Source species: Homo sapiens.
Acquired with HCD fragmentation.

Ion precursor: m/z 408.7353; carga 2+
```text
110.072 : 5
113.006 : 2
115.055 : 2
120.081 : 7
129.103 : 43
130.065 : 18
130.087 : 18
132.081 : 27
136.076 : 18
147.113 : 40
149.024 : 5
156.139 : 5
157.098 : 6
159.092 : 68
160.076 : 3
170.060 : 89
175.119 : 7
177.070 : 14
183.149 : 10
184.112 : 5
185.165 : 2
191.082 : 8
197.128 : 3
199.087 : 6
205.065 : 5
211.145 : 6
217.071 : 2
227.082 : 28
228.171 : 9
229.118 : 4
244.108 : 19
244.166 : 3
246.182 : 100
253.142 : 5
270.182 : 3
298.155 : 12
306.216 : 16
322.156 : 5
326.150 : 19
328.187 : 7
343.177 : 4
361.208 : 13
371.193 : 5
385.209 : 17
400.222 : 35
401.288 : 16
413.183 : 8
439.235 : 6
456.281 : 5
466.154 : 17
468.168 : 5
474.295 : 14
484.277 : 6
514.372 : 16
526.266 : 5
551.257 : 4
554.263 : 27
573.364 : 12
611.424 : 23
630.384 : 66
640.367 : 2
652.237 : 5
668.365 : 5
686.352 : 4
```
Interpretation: WGVIDVK
Reliability: 0.99
Could also be: -
Modified residues: none; Chemical formula: C39H61N9O10; Calculated mass: 815.4541 Da; Intensity explained: 49%; Cleavages seen: 6 of 6; Protein: Cysteine and histidine-rich domain-containing protein 1 (CHORDC1, Q9UHD1); Residues: 283-289; Organism: Homo sapiens; Neutral mass: 815.456 Da; Residues the ladder does not order: none
What each peak is: y(1)-H2O at 129.103, y(1)-NH3 at 130.087, y(1) at 147.113, int. GV at 157.098, immonium W at 159.092, y(2)-H2O at 228.171, int. ID at 229.118, b(2) at 244.108, y(2) at 246.182, int. GVI at 270.182, int. VID at 328.187, b(3) at 343.177, y(3) at 361.208, int. GVID at 385.209, parent-NH3++ at 400.222, y(4)-H2O at 456.281, y(4) at 474.295, y(5) at 573.364, y(6) at 630.384